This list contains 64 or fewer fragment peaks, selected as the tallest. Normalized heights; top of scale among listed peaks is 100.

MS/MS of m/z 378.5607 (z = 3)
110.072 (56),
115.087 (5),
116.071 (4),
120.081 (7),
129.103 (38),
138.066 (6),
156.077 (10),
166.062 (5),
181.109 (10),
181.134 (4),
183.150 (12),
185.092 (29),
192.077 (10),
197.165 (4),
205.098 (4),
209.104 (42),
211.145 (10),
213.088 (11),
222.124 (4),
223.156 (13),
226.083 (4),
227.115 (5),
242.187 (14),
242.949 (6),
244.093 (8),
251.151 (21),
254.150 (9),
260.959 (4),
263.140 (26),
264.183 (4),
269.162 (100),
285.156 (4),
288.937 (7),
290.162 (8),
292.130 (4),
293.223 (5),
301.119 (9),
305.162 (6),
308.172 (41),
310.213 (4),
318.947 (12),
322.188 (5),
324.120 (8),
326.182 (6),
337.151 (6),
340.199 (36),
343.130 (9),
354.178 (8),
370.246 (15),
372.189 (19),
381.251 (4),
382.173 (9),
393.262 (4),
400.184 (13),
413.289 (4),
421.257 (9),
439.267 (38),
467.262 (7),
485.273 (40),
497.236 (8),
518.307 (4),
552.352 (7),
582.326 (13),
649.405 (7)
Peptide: LKQDPLVAHL (confident, 99%)
Modified residues: none
Calculated mass: 1132.6604 Da
Precursor mass error: -0.2 ppm
Backbone bonds with an ion: 7 of 9
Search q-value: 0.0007
Species: Caenorhabditis elegans
Observed mass: 1132.660 Da
Interpreted peaks: 110.072 is imm H, 242.187 is b2, 251.151 is y2-H2O, 269.162 is y2, 308.172 is internal-VAH, 310.213 is internal-PLV, 322.188 is y3-H2O, 340.199 is y3, 370.246 is b3, 372.189 is internal-KQD, 381.251 is internal-PLVA, 421.257 is y4-H2O, 439.267 is y4, 467.262 is b4-H2O, 485.273 is b4, 518.307 is internal-PLVAH, 552.352 is y5, 582.326 is b5, 649.405 is y6

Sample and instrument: Sample species: Caenorhabditis elegans. Sample details: strain: syp-4::ha(ie29); gfp::cosa-1(meIs8); genotype: HA-tagged SYP-4, GFP-tagged COSA-1; material: meiotic nuclei from germline; time: young adult (48 hours after L1); medium: peptone-enriched nematode growth medium with E. coli OP50; treatment: bait: anti-HA antibody (SYP-4::HA); extract: anti-HA immunoprecipitation, in-gel digestion. Peptides were produced with chymotrypsin as the protease.